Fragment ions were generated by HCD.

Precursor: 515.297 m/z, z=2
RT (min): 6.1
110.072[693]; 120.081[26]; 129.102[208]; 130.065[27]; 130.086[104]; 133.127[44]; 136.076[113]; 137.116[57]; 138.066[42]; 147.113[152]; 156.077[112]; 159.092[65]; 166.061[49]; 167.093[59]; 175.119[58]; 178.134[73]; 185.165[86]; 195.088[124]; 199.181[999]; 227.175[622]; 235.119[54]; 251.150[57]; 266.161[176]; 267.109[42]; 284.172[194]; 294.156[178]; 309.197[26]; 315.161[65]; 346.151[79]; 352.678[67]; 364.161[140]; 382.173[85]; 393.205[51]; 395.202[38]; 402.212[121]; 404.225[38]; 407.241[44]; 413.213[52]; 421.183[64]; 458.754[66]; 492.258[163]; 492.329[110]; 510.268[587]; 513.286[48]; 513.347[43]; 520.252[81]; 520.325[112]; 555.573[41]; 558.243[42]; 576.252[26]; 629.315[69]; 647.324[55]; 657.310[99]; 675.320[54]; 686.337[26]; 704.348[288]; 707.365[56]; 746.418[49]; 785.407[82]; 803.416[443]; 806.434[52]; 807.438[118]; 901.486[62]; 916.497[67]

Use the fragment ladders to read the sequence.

Neutral mass 1028.579 Da (precursor m/z 515.297, 2+).

The y-ion series, read from the C-terminus, with a start of 19.018 (water plus a proton):
y1 147.113: +128.095 = K
y2 284.172: +137.059 = H
y3 413.213: +129.041 = E
y4 510.268: +97.055 = P
y5 647.324: +137.056 = H
y6 704.348: +57.024 = G
y7 803.416: +99.068 = V
y8 916.497: +113.081 = L/I
The last y ion falls 113.09 short of MH+, which corresponds to L/I

b fragments, read from the N-terminus, starting with one proton (1.007):
b2 227.175: +226.168 = a mass that would fit L/I + L/I
b? 520.325: +293.150 = a gap that fits H + R (order open)
b? 746.418: +226.093 = a gap that fits E + P (order open)
How far from the last b ion to MH+ minus water? 265.16 = a gap that fits H + K (order open)

Match: LLVGHPEHK, calculated mass 1028.577 Da. Note that the steps do not separate L from I.

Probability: 99%
Identified fragments: 147.113 (y(1)), 284.172 (y(2)), 413.213 (y(3)), 510.268 (y(4)), 647.324 (y(5)), 704.348 (y(6)), 352.678 (y(6)++), 803.416 (y(7)), 402.212 (y(7)++), 916.497 (y(8)), 458.754 (y(8)++), 227.175 (b(2)), 520.325 (b(5)), 746.418 (b(7)), 129.102 (y(1)-H2O), 130.086 (y(1)-NH3), 266.161 (y(2)-H2O), 395.202 (y(3)-H2O), 492.258 (y(4)-H2O), 629.315 (y(5)-H2O), 315.161 (y(5)-H2O++), 686.337 (y(6)-H2O), 785.407 (y(7)-H2O), 393.205 (y(7)-H2O++), 199.181 (a(2)), 492.329 (a(5)), 167.093 (int(GH-CO)), 195.088 (int(GH)), 235.119 (int(HP)), 267.109 (int(EH)), 294.156 (int(VGH)), 346.151 (int(HPE-H2O)), 364.161 (int(HPE)), 407.241 (int(LVGH)), 421.183 (int(GHPE)), 110.072 (Imm-H)